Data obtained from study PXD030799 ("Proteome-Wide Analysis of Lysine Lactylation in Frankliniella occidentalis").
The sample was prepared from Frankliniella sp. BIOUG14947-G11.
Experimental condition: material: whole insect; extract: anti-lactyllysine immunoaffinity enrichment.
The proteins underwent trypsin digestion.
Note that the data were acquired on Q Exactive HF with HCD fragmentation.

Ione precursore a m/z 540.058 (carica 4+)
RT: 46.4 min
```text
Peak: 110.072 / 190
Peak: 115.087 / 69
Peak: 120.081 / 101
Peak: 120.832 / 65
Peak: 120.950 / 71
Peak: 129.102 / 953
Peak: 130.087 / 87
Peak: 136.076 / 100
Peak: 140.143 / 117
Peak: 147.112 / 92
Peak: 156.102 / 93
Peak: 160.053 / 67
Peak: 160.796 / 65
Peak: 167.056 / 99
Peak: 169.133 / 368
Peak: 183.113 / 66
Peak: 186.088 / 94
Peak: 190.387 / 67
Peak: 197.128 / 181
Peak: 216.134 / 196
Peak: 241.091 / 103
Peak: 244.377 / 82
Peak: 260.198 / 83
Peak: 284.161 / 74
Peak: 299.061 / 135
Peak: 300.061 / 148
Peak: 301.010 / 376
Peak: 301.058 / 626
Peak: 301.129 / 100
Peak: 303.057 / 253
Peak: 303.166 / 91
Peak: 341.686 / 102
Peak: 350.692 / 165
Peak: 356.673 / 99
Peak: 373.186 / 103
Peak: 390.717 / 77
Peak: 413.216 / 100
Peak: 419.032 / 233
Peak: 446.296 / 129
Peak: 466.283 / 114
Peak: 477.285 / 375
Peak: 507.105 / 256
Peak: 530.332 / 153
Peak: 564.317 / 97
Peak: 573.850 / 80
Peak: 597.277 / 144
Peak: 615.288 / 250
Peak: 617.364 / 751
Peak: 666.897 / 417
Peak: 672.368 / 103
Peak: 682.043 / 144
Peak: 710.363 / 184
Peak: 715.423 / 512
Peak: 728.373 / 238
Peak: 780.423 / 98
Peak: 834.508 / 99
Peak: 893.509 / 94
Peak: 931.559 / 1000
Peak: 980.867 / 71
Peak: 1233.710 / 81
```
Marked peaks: [(147.112, "y(1)"), (260.198, "y(2)"), (446.296, "y(3)"), (834.508, "y(6)"), (931.559, "y(7)"), (466.283, "y(7)^2"), (530.332, "y(8)^2"), (573.850, "y(9)^2"), (1233.710, "y(10)"), (617.364, "y(10)^2"), (666.897, "y(11)^2"), (715.423, "y(12)^2"), (477.285, "y(12)^3"), (682.043, "y(17)^3"), (615.288, "b(5)"), (728.373, "b(6)"), (413.216, "b(7)^2"), (129.102, "y(1)-18"), (130.087, "y(1)-17"), (373.186, "b(3)-18"), (597.277, "b(5)-18"), (710.363, "b(6)-18"), (169.133, "int. PV-28"), (197.128, "int. PV"), (216.134, "int. SK"), (284.161, "int. PVS"), (301.129, "int. YH"), (303.166, "int. SSK"), (672.368, "int. PFQIK(+58.01)"), (110.072, "Imm-H"), (120.081, "Imm-F"), (136.076, "Imm-Y")]
Proposed sequence: LNYHSLPVSSKPFQIK(+58.01)LK
Assignment confidence: fair
Observed mass: 2156.203 Da